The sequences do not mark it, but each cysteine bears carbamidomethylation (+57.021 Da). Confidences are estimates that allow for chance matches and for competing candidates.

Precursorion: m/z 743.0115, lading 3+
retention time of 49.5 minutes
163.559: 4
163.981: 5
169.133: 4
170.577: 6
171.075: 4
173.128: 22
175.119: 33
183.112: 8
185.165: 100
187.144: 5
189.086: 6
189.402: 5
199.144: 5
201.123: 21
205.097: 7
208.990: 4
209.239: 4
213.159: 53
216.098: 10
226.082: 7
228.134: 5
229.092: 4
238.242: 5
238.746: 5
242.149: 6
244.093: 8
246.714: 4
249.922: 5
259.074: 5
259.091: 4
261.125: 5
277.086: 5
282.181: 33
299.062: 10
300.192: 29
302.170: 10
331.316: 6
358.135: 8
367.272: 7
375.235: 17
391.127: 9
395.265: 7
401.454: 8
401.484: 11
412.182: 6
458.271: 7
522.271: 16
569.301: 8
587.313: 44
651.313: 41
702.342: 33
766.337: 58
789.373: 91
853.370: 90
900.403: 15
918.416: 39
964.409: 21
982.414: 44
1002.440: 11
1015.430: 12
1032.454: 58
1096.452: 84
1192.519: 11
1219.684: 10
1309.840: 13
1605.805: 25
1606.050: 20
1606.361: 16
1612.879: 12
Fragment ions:
m/z 175.119: y1+ +R
m/z 375.235: y3+ +SI
m/z 522.271: y4+ +M(ox)
m/z 651.313: y5+ +E
m/z 766.337: y6+ +D
m/z 853.370: y7+ +S
m/z 982.414: y8+ +E
m/z 1096.452: y9+ +N
m/z 964.409: y16++
m/z 213.159: b2+ +VL
m/z 300.192: b3+ +S
m/z 458.271: y4-CH4SO+
m/z 587.313: y5-CH4SO+
m/z 702.342: y6-CH4SO+
m/z 789.373: y7-CH4SO+
m/z 918.416: y8-CH4SO+
m/z 1032.454: y9-CH4SO+
m/z 1192.519: y10-NH3+
m/z 282.181: b3-H2O+
m/z 395.265: b4-H2O+
m/z 185.165: a2+
m/z 173.128: int(LS-CO)
m/z 183.112: int(LS-H2O)
m/z 201.123: int(LS)
m/z 216.098: int(TN)
m/z 226.082: int(NE-H2O)
m/z 228.134: int(LN)
m/z 229.092: int(NN)
m/z 244.093: int(NE)
m/z 259.074: int(EM(ox)-H2O)
m/z 261.125: int(M(ox)L)
m/z 277.086: int(EM(ox))
m/z 302.170: int(SLT)
m/z 358.135: int(NNE)
m/z 391.127: int(NEM(ox))
ID: VLSLTNNEM(ox)LNESDEM(ox)SIR (confident)
Mass error: -0.8 ppm; Cleavages seen: 10 of 18; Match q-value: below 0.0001; Neutral mass: 2226.013 Da

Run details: Organism(s): Schistosoma mansoni. Digestion: trypsin. Acquisition was done on Q Exactive HF.